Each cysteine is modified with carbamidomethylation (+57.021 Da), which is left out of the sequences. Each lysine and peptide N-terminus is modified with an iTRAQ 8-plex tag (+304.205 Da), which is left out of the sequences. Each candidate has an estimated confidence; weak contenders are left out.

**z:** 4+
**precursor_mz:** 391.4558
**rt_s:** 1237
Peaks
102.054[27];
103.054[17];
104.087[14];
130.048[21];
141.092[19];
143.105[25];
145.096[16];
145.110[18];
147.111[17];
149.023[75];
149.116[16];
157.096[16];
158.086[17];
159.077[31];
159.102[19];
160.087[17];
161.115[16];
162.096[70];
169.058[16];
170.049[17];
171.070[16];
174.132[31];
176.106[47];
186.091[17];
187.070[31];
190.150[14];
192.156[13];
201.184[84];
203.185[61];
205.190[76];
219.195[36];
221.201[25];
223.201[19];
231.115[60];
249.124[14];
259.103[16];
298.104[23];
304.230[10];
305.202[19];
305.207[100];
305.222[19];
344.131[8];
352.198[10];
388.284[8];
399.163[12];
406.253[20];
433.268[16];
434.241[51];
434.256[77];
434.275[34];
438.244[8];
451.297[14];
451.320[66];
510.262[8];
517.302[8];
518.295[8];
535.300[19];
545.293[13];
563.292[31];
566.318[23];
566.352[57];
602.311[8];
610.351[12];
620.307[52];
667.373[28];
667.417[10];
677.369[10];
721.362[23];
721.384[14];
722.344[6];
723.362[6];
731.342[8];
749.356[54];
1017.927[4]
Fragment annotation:
y1: 451.320
y2: 566.352
b1: 434.256
b2: 563.292
b3: 620.307
b4: 749.356
b2-H2O: 545.293
b3-H2O: 602.311
b4-H2O: 731.342
a1: 406.253
a2: 535.300
a4: 721.362
imm. E: 102.054
Best hit: EEGEFTDK, firm
Calculated monoisotopic mass: 1561.8085 Da | Precursor error: -9.2 ppm | Backbone bonds with an ion: 6 of 7 | Protein match: Titin (TTN, A0ABI8A553) | Precursor neutral mass: 1561.794 Da | Stretches of unproven order: F5-T6

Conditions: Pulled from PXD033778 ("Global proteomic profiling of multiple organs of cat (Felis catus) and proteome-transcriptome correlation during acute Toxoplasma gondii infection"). Species of origin: Felis catus. Recorded for this sample: time: 7 days post-infection. The digestion used trypsin. What were the spectra measured on? TripleTOF 5600.